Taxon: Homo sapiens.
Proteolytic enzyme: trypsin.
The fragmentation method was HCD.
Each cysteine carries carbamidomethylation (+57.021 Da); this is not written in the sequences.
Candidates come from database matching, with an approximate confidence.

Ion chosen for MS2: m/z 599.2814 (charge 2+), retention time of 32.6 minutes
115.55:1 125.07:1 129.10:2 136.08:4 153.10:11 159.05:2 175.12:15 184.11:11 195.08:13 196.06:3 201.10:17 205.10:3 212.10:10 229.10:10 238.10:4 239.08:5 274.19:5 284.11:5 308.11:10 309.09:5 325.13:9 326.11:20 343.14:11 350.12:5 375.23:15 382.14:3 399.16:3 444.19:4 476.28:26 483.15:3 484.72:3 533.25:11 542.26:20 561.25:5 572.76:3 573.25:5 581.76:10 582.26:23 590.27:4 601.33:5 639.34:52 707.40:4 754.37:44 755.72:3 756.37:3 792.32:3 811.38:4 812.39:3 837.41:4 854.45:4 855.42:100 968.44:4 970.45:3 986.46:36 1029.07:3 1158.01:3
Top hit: NPMTN(deam)YTTVR (0.99)
Elemental formula: C50H80N14O18S | Mass error: -1.1 ppm | Share of listed intensity explained: 73% | From protein: Sulfotransferase 1A2 (SULT1A2, P50226) | Protein's organism: Homo sapiens | Precursor neutral mass: 1196.548 Da | Order taken from the database: none
Marked peaks: 136.08 -> immonium Y, 175.12 -> y1, 184.11 -> a2, 195.08 -> b2-NH3, 201.10 -> internal-PM-CO, 212.10 -> b2, 229.10 -> internal-PM, 274.19 -> y2, 325.13 -> b3-H2O, 326.11 -> b3-NH3, 343.14 -> b3, 375.23 -> y3, 444.19 -> b4, 476.28 -> y4, 533.25 -> y9-H2O++, 542.26 -> y9++, 590.27 -> prec-H2O++, 639.34 -> y5, 754.37 -> y6, 837.41 -> y7-H2O, 855.42 -> y7, 986.46 -> y8